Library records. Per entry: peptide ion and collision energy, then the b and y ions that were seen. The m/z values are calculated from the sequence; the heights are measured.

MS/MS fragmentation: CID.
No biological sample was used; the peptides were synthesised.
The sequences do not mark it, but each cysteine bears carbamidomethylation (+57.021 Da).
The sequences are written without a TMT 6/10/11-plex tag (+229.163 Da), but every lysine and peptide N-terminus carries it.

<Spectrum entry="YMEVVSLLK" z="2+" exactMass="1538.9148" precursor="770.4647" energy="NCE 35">
<x>376.2757 393.2336 394.7758 489.3598 524.2740 602.4438 653.3166 689.4759 752.3850 788.5443 851.4534 887.6127 938.4855 1016.6553 1051.5696 1147.6958 1164.6536</x>
<relInt>0.55 0.36 0.01 0.48 0.27 0.26 0.93 0.93 1.00 0.72 0.73 0.52 0.33 0.37 0.21 0.49 0.34</relInt>
<ion>"y1" "b1" "y5(2+)" "y2" "b2" "y3" "b3" "y4" "b4" "y5" "b5" "y6" "b6" "y7" "b7" "y8" "b8"</ion>
</Spectrum>

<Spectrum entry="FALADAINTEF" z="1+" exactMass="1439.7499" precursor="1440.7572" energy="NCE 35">
<x>448.2757 561.3598 632.3969 747.4238 818.4610 931.5450 1045.5880 1146.6356 1275.6782</x>
<relInt>0.09 0.15 0.16 1.00 0.57 0.60 0.37 0.22 0.60</relInt>
<ion>"b2" "b3" "b4" "b5" "b6" "b7" "b8" "b9" "b10"</ion>
</Spectrum>

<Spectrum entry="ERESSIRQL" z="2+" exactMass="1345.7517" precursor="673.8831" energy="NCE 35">
<x>260.1605 359.2128 409.7139 416.2616 466.2560 494.7803 515.3139 529.3456 544.3065 608.3358 616.3777 644.3565 703.4097 731.3885 818.4205 832.4523 931.5046 988.5534 1087.6057</x>
<relInt>0.02 0.09 0.01 0.03 0.02 0.39 0.16 0.05 1.00 0.89 0.14 0.40 0.24 0.02 0.02 0.14 0.06 0.08 0.02</relInt>
<ion>"y2" "b1" "b5(2+)" "y3" "b6(2+)" "y8(2+)" "b2" "y4" "b7(2+)" "b8(2+)" "y5" "b3" "y6" "b4" "b5" "y7" "b6" "y8" "b7"</ion>
</Spectrum>

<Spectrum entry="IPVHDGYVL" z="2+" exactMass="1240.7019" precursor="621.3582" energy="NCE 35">
<x>338.7208 343.2543 396.2343 424.7450 506.2767 539.3754 555.8109 676.4344 703.3409 791.4613 848.4828 899.4622 1011.5461</x>
<relInt>0.03 0.04 0.08 0.24 1.00 0.06 0.89 0.08 0.02 0.03 0.01 0.04 0.02</relInt>
<ion>"b4(2+)" "b1" "b5(2+)" "b6(2+)" "b7(2+)" "b3" "b8(2+)" "b4" "y6" "b5" "b6" "y8" "b7"</ion>
</Spectrum>